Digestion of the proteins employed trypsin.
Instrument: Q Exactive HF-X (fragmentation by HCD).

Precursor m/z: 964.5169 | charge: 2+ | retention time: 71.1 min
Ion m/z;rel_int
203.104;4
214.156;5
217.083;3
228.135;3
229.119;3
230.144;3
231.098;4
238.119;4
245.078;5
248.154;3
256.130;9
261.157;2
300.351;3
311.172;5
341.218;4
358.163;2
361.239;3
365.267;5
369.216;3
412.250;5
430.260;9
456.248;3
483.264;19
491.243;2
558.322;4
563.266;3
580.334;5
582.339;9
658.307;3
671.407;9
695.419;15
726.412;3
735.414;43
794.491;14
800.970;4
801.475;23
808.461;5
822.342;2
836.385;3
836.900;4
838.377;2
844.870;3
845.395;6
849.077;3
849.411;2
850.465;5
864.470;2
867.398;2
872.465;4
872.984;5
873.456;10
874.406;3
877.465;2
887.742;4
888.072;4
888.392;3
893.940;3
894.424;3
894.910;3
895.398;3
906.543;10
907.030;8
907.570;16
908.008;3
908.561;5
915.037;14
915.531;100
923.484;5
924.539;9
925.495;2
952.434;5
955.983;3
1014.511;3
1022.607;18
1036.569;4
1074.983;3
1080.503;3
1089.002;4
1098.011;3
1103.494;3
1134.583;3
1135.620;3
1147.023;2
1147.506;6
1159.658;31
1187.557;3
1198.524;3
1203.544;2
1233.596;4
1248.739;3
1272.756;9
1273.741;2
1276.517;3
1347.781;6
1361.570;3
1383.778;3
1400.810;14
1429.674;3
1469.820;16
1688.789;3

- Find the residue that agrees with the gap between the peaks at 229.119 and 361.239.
  The difference is 132.120, which corresponds to lysine (K) with a SILAC label, residue mass 132.120.

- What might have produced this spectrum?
  1) LDK[Label:2H(4)]S[Phospho]QIHDIVLVGGSTR[Label:13C(6)]: 0.99

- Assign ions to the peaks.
  915.531 = precursor-H3PO4^2, 735.414 = y(14)-H3PO4^2, 1159.658 = y(11), 801.475 = y(15)-H3PO4^2, 483.264 = y(5), 1022.607 = y(10), 1469.820 = y(14)-H3PO4, 907.570 = y(9), 695.419 = y(7), 1400.810 = y(13), 794.491 = y(8), 1272.756 = y(12), 582.339 = y(6), 671.407 = b(6)-H3PO4, 430.260 = b(4)-H3PO4, 1347.781 = b(12)-H3PO4, 923.484 = b(8)-H3PO4, 580.334 = y(11)^2, 808.461 = b(7)-H3PO4, 850.465 = y(15)^2, 558.322 = b(5)-H3PO4, 1036.569 = b(9)-H3PO4, 1248.739 = b(11)-H3PO4, 361.239 = b(3), 1383.778 = y(13)-NH3, 369.216 = y(3), 248.154 = internal DK[Label:2H(4)], 229.119 = b(2)